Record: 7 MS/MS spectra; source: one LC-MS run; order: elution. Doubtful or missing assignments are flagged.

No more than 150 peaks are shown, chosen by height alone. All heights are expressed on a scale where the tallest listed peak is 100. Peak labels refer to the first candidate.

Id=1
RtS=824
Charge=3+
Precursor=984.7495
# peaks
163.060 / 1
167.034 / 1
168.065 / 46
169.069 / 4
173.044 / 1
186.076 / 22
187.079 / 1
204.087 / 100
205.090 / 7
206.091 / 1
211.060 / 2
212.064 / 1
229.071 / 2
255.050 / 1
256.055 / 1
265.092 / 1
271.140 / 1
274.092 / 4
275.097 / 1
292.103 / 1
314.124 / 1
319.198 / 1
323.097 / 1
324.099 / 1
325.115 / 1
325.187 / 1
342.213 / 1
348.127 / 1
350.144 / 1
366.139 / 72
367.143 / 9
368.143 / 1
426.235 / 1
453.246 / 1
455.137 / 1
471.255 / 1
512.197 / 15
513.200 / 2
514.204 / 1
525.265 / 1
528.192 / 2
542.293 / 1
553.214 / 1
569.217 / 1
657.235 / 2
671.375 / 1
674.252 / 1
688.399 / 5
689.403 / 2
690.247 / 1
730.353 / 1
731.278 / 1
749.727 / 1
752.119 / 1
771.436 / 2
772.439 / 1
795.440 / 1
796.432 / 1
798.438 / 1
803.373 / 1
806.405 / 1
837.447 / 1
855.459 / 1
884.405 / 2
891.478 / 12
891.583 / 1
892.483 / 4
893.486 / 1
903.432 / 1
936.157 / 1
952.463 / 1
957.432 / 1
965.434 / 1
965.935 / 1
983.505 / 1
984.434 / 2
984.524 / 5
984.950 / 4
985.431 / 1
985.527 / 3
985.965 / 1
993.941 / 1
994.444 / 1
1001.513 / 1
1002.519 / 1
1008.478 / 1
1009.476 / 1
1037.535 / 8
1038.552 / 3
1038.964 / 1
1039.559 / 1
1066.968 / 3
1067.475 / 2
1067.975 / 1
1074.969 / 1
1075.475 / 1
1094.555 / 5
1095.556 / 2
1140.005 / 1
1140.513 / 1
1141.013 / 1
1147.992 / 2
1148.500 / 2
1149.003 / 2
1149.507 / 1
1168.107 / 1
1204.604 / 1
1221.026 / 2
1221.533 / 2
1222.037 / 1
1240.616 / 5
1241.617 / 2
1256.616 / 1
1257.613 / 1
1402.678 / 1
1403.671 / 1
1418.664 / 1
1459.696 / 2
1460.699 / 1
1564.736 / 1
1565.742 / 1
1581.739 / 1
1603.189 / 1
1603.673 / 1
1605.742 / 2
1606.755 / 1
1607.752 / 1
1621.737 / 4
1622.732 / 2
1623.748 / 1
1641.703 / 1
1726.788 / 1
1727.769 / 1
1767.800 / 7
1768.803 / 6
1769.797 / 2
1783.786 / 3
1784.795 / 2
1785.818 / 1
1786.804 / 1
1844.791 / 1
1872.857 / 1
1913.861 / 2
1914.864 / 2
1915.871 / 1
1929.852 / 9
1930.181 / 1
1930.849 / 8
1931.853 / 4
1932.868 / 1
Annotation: no ion series assigned
Ranked matches: unassigned

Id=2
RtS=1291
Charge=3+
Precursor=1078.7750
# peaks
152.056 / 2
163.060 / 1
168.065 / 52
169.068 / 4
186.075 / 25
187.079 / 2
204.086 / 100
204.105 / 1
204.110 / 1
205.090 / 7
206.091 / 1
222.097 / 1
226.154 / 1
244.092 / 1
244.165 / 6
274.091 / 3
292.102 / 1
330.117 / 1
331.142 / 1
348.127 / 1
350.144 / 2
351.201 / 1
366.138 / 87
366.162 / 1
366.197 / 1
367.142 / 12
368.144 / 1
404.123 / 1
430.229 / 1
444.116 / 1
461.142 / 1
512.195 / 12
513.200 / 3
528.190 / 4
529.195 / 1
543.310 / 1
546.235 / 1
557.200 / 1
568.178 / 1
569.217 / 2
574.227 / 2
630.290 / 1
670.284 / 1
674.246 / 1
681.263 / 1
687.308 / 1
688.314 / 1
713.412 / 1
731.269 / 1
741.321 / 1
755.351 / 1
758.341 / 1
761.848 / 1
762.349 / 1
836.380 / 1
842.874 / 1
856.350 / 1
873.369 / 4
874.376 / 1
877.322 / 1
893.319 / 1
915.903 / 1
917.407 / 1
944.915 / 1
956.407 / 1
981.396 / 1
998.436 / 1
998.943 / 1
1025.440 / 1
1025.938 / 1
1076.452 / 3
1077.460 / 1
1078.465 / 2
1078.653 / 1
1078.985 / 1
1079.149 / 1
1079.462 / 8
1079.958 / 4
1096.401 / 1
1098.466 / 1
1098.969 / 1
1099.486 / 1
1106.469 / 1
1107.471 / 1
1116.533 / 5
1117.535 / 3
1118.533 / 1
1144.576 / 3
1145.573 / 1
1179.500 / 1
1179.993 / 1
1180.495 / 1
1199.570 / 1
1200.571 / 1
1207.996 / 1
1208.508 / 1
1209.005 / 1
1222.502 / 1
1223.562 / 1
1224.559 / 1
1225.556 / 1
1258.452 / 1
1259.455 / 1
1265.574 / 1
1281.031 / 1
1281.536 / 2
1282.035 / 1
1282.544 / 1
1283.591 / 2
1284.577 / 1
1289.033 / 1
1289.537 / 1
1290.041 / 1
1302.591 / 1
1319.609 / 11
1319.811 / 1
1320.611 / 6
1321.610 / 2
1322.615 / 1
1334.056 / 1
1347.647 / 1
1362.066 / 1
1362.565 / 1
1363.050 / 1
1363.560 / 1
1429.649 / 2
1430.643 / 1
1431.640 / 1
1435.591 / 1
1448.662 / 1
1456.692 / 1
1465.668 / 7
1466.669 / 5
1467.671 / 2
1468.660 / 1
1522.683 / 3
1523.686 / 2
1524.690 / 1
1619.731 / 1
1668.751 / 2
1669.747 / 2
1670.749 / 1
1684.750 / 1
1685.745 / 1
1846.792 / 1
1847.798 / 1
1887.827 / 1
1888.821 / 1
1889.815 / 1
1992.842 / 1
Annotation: 244.165 (y2 +PK); 543.310 (y5 +LAD); 461.142 (b4); 574.227 (b5 +I); 873.369 (b8 +LAD); 226.154 (y2-H2O); 546.235 (a5); 168.065 (HexNAc-2H2O); 186.075 (HexNAc-H2O); 204.086 (HexNAc); 366.138 (HexHexNAc); 512.195 (HexHexNAcFuc); 528.190 (Hex2HexNAc); 1116.533 (Y0); 1319.609 (Y1); 1465.668 (Y1+Fuc); 1522.683 (Y2); 1668.751 (Y2+Fuc); 1684.750 (Y3); 331.142 (int(C(cam)GI)); 169.068 (HexNAc-2H2O+i); 187.079 (HexNAc-H2O+i); 205.090 (HexNAc+i); 206.091 (HexNAc+2i); 367.142 (HexHexNAc+i); 368.144 (HexHexNAc+2i); 513.200 (HexHexNAcFuc+i); 529.195 (Hex2HexNAc+i); 874.376 (b8+i); 1117.535 (Y0+i); 1118.533 (Y0+2i); 1320.611 (Y1+i); 1321.610 (Y1+2i); 1322.615 (Y1+3i); 1466.669 (Y1+Fuc+i); 1467.671 (Y1+Fuc+2i); 1523.686 (Y2+i); 1524.690 (Y2+2i); 1669.747 (Y2+Fuc+i); 1670.749 (Y2+Fuc+2i); 1685.745 (Y3+i)
Ranked matches:
  NEC(cam)GILADPK, glycosylated (about 2118 Da of glycan, composition uncertain) - 0.90

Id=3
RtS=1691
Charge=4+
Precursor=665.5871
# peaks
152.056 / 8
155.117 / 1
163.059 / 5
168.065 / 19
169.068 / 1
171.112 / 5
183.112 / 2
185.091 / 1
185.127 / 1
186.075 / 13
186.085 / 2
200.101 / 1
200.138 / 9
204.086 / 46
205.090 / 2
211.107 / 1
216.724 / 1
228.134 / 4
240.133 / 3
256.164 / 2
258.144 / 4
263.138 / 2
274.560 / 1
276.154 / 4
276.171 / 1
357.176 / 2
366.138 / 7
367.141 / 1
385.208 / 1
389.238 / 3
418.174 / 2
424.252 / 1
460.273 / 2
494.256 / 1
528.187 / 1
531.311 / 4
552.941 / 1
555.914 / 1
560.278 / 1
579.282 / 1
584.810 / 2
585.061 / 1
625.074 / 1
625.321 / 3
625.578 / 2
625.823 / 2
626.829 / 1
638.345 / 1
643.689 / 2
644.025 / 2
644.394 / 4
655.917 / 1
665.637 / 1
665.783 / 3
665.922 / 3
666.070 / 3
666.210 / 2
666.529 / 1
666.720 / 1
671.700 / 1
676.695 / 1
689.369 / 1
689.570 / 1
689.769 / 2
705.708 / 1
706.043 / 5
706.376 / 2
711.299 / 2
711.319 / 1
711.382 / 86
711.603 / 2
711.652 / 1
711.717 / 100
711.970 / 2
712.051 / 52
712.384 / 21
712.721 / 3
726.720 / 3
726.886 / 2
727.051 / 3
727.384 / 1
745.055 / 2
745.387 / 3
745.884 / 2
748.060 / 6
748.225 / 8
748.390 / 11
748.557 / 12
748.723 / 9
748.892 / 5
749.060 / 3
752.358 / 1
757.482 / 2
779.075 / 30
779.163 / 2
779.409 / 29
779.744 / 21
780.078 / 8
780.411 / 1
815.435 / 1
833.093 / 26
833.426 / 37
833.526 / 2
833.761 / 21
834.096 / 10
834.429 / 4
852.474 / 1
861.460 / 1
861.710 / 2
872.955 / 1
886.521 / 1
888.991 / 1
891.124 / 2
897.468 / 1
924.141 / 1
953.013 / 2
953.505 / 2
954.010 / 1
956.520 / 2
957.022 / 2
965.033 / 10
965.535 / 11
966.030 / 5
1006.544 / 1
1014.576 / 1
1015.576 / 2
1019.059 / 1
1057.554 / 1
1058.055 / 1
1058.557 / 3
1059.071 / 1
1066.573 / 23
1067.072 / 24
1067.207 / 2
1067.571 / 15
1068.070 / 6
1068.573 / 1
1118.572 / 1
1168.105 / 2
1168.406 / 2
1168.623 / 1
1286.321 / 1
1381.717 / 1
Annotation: 276.154 (y2 +EK); 389.238 (y3 +L); 460.273 (y4 +A); 531.311 (y5 +A); 644.394 (y6 +L); 757.482 (y7 +I); 886.521 (y8 +E); 1014.576 (y9 +Q); 228.134 (b2 +NL); 357.176 (b3 +E); 258.144 (y2-H2O); 897.468 (b8-H2O); 1381.717 (b12-NH3); 726.886 (b13-NH3²⁺); 200.138 (a2); 168.065 (HexNAc-2H2O); 186.075 (HexNAc-H2O); 204.086 (HexNAc); 366.138 (HexHexNAc); 528.187 (Hex2HexNAc); 625.074 (Y3⁴⁺); 643.689 (Y0³⁺); 711.382 (Y1³⁺); 779.075 (Y2³⁺); 833.093 (Y3³⁺); 965.033 (Y0²⁺); 1066.573 (Y1²⁺); 1168.105 (Y2²⁺); 185.127 (int(LA)); 256.164 (int(LAA)); 385.208 (int(AALE)); 169.068 (HexNAc-2H2O+i); 205.090 (HexNAc+i); 367.141 (HexHexNAc+i); 625.321 (Y3⁴⁺+i); 625.578 (Y3⁴⁺+2i); 625.823 (Y3⁴⁺+3i); 644.025 (Y0³⁺+i); 711.717 (Y1³⁺+i); 712.051 (Y1³⁺+2i); 712.384 (Y1³⁺+3i); 727.384 (b13-NH3²⁺+i); 779.409 (Y2³⁺+i); 779.744 (Y2³⁺+2i); 780.078 (Y2³⁺+3i); 833.426 (Y3³⁺+i); 833.761 (Y3³⁺+2i); 834.096 (Y3³⁺+3i); 965.535 (Y0²⁺+i); 966.030 (Y0²⁺+2i); 1015.576 (y9+i); 1067.072 (Y1²⁺+i); 1067.571 (Y1²⁺+2i); 1068.070 (Y1²⁺+3i)
Ranked matches:
  NLEKN(HexNAc2Hex2)STKQEILAALEK - 0.90
Error: -1.1 ppm
Residues whose order the peaks leave open: N1-L2, K4-K8, E16-K17

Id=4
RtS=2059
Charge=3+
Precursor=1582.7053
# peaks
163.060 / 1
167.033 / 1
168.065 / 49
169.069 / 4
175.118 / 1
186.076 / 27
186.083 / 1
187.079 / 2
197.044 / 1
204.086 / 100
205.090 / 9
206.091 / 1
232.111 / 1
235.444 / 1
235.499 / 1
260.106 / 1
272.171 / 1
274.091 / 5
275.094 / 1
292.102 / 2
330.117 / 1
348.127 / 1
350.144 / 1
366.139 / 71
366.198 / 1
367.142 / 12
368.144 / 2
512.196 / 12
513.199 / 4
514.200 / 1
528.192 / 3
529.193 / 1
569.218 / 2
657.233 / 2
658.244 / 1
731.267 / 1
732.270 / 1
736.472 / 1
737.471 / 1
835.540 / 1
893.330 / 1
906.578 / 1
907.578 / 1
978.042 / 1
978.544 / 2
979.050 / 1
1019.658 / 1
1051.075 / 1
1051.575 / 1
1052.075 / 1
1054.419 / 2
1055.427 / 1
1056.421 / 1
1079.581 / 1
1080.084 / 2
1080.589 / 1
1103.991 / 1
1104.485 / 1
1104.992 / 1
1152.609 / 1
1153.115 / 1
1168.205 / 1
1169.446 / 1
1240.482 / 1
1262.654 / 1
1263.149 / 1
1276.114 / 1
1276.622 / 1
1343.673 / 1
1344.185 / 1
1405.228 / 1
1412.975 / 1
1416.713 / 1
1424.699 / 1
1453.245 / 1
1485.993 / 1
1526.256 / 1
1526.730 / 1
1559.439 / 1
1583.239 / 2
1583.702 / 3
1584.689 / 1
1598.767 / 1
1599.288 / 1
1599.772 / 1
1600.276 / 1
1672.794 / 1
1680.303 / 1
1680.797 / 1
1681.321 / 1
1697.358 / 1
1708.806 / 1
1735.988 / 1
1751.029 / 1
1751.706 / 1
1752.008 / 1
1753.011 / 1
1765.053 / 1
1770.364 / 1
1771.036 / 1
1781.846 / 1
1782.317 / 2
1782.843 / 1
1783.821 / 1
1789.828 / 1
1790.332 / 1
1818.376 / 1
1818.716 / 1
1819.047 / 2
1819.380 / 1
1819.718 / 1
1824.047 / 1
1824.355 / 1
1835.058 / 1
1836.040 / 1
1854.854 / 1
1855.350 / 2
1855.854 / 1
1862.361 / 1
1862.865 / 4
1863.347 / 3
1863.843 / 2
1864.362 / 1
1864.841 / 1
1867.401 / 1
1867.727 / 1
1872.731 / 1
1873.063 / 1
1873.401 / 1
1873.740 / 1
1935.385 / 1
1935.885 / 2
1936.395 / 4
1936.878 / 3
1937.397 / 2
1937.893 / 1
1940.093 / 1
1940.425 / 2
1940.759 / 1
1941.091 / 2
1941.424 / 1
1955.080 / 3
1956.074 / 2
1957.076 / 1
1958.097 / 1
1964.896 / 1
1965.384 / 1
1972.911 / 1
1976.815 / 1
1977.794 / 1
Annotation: no ion series assigned
Ranked matches: no confident match

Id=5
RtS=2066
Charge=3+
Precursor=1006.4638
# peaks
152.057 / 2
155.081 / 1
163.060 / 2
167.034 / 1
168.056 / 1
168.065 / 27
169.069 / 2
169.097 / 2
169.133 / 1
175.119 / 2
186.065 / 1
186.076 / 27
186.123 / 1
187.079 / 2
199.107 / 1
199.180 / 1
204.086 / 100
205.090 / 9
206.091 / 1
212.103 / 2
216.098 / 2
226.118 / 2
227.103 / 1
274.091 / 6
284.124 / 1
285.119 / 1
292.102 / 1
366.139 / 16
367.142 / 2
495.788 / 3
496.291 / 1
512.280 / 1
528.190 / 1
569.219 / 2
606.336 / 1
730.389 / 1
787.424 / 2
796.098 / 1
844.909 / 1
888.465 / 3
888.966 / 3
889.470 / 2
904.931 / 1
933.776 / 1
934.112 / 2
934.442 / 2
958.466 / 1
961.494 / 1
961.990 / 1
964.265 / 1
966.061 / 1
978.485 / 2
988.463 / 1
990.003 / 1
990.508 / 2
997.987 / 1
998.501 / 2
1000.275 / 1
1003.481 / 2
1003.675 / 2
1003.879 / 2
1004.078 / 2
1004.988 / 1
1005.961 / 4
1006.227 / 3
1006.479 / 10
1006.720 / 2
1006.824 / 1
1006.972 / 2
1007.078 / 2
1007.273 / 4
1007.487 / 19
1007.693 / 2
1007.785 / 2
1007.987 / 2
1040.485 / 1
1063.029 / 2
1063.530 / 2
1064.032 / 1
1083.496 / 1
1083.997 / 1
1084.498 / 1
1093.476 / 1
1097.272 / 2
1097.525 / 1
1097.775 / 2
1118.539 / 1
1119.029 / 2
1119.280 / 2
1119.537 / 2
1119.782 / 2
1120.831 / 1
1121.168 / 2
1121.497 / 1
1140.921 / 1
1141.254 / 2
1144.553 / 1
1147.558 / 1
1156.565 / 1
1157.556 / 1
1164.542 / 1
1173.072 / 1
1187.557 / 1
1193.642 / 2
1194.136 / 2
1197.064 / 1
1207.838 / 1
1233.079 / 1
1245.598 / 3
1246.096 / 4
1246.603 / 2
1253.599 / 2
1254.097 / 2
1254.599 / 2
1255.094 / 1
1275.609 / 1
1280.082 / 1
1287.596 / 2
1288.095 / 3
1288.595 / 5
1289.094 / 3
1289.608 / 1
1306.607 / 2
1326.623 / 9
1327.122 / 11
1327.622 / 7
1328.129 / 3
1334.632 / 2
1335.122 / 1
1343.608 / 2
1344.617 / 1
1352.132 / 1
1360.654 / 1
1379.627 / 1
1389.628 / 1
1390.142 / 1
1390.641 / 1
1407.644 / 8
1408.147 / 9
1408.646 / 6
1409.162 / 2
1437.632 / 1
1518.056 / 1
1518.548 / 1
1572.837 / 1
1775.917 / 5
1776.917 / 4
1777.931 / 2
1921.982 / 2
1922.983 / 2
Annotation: no ion series assigned
Ranked matches: no peptide assigned

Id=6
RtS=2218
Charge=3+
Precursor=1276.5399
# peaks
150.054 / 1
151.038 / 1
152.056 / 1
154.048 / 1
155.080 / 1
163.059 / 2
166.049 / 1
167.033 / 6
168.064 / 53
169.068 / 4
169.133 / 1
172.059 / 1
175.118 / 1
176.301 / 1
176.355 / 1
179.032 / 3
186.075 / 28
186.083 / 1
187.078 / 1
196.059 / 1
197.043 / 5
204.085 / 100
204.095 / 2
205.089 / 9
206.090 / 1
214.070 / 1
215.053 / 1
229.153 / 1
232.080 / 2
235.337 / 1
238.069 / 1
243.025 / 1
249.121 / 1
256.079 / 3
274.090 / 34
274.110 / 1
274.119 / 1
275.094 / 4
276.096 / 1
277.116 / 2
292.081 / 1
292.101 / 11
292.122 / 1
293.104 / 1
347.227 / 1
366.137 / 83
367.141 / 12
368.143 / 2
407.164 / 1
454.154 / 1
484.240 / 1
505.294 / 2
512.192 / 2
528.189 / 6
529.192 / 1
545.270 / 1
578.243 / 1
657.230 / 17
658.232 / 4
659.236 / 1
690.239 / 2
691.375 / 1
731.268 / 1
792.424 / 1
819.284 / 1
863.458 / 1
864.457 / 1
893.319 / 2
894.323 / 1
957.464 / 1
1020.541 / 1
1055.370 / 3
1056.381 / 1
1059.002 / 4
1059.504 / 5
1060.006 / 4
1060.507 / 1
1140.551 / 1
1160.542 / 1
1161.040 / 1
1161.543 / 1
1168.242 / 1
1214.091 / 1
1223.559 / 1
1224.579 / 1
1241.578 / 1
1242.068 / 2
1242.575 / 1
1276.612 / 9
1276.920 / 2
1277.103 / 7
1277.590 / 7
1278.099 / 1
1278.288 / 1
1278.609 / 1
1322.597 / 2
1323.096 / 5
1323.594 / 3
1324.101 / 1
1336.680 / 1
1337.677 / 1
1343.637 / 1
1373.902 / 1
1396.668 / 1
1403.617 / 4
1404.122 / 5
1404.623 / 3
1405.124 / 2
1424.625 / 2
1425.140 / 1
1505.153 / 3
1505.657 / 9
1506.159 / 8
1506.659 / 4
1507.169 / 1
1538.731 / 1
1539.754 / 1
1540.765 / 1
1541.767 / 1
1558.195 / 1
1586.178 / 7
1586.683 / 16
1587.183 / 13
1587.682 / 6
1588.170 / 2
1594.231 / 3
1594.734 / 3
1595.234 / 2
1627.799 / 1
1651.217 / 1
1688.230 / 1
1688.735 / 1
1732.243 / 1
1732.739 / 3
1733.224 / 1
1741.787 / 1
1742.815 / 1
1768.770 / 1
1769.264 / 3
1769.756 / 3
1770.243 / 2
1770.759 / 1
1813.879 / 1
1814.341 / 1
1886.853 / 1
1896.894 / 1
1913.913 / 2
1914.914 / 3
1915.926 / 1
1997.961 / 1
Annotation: 505.294 (y5); 691.375 (y6 +W); 792.424 (y7 +T); 863.458 (y8 +A); 277.116 (b2 +FE); 168.064 (HexNAc-2H2O); 186.075 (HexNAc-H2O); 204.085 (HexNAc); 274.090 (NeuAc-H2O); 292.101 (NeuAc); 366.137 (HexHexNAc); 528.189 (Hex2HexNAc); 657.230 (HexHexNAcNeuAc); 1059.002 (Y1²⁺); 1241.578 (Y3²⁺); 1322.597 (Y4²⁺); 1403.617 (Y5²⁺); 1913.913 (Y0); 274.119 (int(WS)); 545.270 (int(PVYNA)); 169.068 (HexNAc-2H2O+i); 187.078 (HexNAc-H2O+i); 205.089 (HexNAc+i); 206.090 (HexNAc+2i); 275.094 (NeuAc-H2O+i); 276.096 (NeuAc-H2O+2i); 293.104 (NeuAc+i); 367.141 (HexHexNAc+i); 368.143 (HexHexNAc+2i); 529.192 (Hex2HexNAc+i); 658.232 (HexHexNAcNeuAc+i); 659.236 (HexHexNAcNeuAc+2i); 864.457 (y8+i); 1059.504 (Y1²⁺+i); 1060.006 (Y1²⁺+2i); 1060.507 (Y1²⁺+3i); 1323.096 (Y4²⁺+i); 1323.594 (Y4²⁺+2i); 1324.101 (Y4²⁺+3i); 1404.122 (Y5²⁺+i); 1404.623 (Y5²⁺+2i); 1405.124 (Y5²⁺+3i); 1914.914 (Y0+i); 1915.926 (Y0+2i)
Ranked matches:
  FEVDSPVYNATWSASLK, glycosylated (about 1914 Da of glycan, composition uncertain) - 0.90

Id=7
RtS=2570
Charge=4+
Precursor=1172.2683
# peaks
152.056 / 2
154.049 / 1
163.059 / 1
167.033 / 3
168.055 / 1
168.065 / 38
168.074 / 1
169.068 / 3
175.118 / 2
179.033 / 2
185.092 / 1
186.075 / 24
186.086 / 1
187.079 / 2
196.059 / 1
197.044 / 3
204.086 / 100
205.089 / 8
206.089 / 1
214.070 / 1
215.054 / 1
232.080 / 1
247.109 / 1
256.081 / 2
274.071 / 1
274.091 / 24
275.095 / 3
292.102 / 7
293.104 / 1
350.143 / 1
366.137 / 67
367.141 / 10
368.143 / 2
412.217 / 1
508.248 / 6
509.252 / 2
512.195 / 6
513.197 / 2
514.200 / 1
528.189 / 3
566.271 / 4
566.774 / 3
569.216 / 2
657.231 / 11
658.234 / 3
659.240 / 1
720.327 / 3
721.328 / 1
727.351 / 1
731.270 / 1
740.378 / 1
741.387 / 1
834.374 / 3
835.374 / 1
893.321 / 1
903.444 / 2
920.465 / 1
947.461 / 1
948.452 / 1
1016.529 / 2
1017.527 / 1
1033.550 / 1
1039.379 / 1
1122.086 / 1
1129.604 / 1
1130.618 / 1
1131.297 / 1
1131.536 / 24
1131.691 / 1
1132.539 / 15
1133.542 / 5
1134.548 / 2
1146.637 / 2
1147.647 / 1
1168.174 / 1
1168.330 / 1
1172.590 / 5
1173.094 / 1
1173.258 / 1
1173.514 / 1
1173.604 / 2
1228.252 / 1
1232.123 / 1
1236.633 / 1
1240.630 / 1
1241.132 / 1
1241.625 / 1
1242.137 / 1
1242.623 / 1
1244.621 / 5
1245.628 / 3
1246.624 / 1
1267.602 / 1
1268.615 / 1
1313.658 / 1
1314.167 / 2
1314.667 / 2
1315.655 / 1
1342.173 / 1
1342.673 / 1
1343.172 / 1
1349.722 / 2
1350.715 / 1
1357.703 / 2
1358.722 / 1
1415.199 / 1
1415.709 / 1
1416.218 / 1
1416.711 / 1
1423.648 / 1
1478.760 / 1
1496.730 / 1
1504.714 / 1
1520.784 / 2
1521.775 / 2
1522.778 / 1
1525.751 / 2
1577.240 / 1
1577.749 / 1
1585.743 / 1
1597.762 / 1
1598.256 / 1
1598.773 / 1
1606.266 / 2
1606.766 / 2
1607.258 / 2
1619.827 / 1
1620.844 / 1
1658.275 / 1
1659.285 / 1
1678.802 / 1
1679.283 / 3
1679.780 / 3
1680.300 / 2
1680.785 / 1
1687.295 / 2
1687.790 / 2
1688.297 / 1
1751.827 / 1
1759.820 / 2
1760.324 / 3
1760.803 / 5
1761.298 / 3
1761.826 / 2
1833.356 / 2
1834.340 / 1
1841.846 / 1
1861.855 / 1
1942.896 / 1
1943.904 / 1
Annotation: 175.118 (y1 +R); 508.248 (y4 +GFE); 720.327 (y6 +PD); 834.374 (y7 +N); 947.461 (y8 +L); 1131.536 (y10 +PS); 566.271 (y10²⁺); 1244.621 (y11 +L); 1357.703 (y12 +L); 1033.550 (b9); 1146.637 (b10 +L); 740.378 (b7-NH3); 903.444 (b8-NH3); 1016.529 (b9-NH3); 1129.604 (b10-NH3); 168.065 (HexNAc-2H2O); 186.075 (HexNAc-H2O); 204.086 (HexNAc); 274.091 (NeuAc-H2O); 292.102 (NeuAc); 366.137 (HexHexNAc); 512.195 (HexHexNAcFuc); 528.189 (Hex2HexNAc); 657.231 (HexHexNAcNeuAc); 1240.630 (Y1²⁺); 1313.658 (Y1+Fuc²⁺); 1342.173 (Y2²⁺); 185.092 (int(PS)); 412.217 (int(PSLN)); 169.068 (HexNAc-2H2O+i); 187.079 (HexNAc-H2O+i); 205.089 (HexNAc+i); 275.095 (NeuAc-H2O+i); 293.104 (NeuAc+i); 367.141 (HexHexNAc+i); 368.143 (HexHexNAc+2i); 509.252 (y4+i); 513.197 (HexHexNAcFuc+i); 514.200 (HexHexNAcFuc+2i); 566.774 (y10²⁺+i); 658.234 (HexHexNAcNeuAc+i); 659.240 (HexHexNAcNeuAc+2i); 721.328 (y6+i); 741.387 (b7-NH3+i); 835.374 (y7+i); 1017.527 (b9-NH3+i); 1132.539 (y10+i); 1133.542 (y10+2i); 1134.548 (y10+3i); 1147.647 (b10+i); 1241.132 (Y1²⁺+i); 1241.625 (Y1²⁺+2i); 1242.137 (Y1²⁺+3i); 1245.628 (y11+i); 1246.624 (y11+2i); 1314.167 (Y1+Fuc²⁺+i); 1314.667 (Y1+Fuc²⁺+2i); 1342.673 (Y2²⁺+i); 1343.172 (Y2²⁺+2i)
Ranked matches:
  LLNTTDVYLLPSLNPDGFER plus an N-glycan near 2409 Da; its composition is open - 0.90

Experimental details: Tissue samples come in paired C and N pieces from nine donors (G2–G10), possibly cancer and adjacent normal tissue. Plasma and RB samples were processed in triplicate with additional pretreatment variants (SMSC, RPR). Peptides were generated by digestion with trypsin. Fragmentation type: HCD.